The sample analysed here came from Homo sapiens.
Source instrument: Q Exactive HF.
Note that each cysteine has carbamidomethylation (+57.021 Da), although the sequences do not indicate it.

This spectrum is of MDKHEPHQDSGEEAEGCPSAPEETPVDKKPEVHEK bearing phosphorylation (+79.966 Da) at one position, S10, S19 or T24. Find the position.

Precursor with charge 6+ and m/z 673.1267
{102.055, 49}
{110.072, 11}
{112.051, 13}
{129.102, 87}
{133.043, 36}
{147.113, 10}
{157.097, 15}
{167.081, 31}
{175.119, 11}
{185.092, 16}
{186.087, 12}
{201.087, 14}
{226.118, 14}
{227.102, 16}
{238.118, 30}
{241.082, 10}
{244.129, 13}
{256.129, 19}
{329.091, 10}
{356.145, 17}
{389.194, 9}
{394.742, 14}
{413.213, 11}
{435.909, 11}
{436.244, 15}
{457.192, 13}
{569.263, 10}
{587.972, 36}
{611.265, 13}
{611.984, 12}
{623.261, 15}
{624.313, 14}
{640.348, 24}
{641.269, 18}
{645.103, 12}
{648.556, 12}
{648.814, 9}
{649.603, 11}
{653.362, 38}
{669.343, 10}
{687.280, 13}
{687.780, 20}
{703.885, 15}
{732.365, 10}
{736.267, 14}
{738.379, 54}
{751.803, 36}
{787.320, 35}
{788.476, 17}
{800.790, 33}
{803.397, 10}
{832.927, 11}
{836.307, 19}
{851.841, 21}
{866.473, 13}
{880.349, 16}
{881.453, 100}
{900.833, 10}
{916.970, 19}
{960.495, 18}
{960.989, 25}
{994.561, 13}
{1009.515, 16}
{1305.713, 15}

b13^2 at 800.790, b14^2 at 836.307 and y17^2 at 960.495 will fit S10 but will not fit S19. A fit to y15^3 at 587.972, b13^2 at 800.790 and y15^2 at 881.453 is obtained with S10 and not with T24. MDKHEPHQDS(+79.97)GEEAEGCPSAPEETPVDKKPEVHEK, modified at S10.

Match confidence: 99%
Marked peaks:
881.453	y15^2
129.102	y1-H2O
738.379	y6
102.055	imm. E
653.362	y11^2
751.803	b13-H3PO4^2
133.043	imm. C(cam)
587.972	y15^3
787.320	b14-H3PO4^2
800.790	b13^2
167.081	internal-PS-H2O
238.118	internal-PSA-H2O
960.989	y17^2 isotope
851.841	b15-H3PO4^2
687.780	b12-H3PO4^2 isotope
256.129	internal-PSA
916.970	y16^2
836.307	b14^2
641.269	b5
960.495	y17^2
356.145	internal-PEE
880.349	b16-H3PO4^2
227.102	internal-EP
185.092	internal-PS
157.097	internal-PS-CO
436.244	y11^3 isotope
623.261	b5-H2O
1305.713	y11
703.885	y12^2
736.267	b12^2
201.087	internal-EA
866.473	y7
244.129	internal-DK
457.192	internal-PEET
994.561	y8
611.265	internal-PSAPEE
687.280	b12-H3PO4^2
435.909	y11^3
110.072	imm. H
832.927	y14^2
413.213	y3
147.113	y1
900.833	b15^2